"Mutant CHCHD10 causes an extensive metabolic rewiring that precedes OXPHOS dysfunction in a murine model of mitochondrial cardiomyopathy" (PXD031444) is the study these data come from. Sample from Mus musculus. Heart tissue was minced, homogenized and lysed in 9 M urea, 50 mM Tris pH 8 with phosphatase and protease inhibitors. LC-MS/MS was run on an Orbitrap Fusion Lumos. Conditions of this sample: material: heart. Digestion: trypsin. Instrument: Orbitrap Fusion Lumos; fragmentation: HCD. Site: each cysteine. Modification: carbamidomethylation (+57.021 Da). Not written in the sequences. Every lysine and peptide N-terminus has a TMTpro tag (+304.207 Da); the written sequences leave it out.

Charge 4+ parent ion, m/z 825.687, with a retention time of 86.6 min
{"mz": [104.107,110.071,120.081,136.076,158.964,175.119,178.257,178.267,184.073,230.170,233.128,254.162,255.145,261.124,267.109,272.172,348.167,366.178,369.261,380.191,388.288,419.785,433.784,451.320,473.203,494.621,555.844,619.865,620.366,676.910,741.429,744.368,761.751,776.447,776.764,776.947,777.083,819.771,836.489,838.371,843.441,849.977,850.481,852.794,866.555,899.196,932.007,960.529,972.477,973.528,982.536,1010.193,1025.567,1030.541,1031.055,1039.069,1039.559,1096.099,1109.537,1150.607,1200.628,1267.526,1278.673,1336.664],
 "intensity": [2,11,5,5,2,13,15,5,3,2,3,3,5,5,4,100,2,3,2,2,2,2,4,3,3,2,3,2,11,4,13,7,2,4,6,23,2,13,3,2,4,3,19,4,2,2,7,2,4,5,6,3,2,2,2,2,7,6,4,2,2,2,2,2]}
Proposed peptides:
1) KEPFELEAFYTNLHEVPYPDPR, probability 99%
PTMs: only the fixed ones
Chemical formula: C142[13C]14H229N31[15N]4O43
Backbone bonds with an ion: 17 of 21
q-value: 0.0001
Protein match: Heat shock 70 kDa protein 4L (Hspa4l, P48722)
Protein's organism: Mus musculus
Measured neutral mass: 3298.719 Da
Fragment annotation: 175.12 = y(1)+, 272.17 = y(2)+, 744.37 = y(6)+, 843.44 = y(7)+, 972.48 = y(8)+, 1109.54 = y(9)+, 1336.66 = y(11)+, 369.26 = b(1)++, 866.56 = b(2)+, 433.78 = b(2)++, 555.84 = b(4)++, 620.37 = b(5)++, 676.91 = b(6)++, 741.43 = b(7)++, 776.95 = b(8)++, 850.48 = b(9)++, 932.01 = b(10)++, 982.54 = b(11)++, 1039.56 = b(12)++, 1096.10 = b(13)++, 819.77 = b(15)+++, 852.79 = b(16)+++, 1010.19 = b(20)+++, 254.16 = y(2)-H2O+, 255.15 = y(2)-NH3+, 973.53 = b(11)-H2O++, 233.13 = internal PY-CO, 261.12 = internal PY, 267.11 = internal HE, 348.17 = internal HEV-H2O, 366.18 = internal HEV, 380.19 = internal LHE, 473.20 = internal PYPD, 110.07 = immonium H, 120.08 = immonium F, 136.08 = immonium Y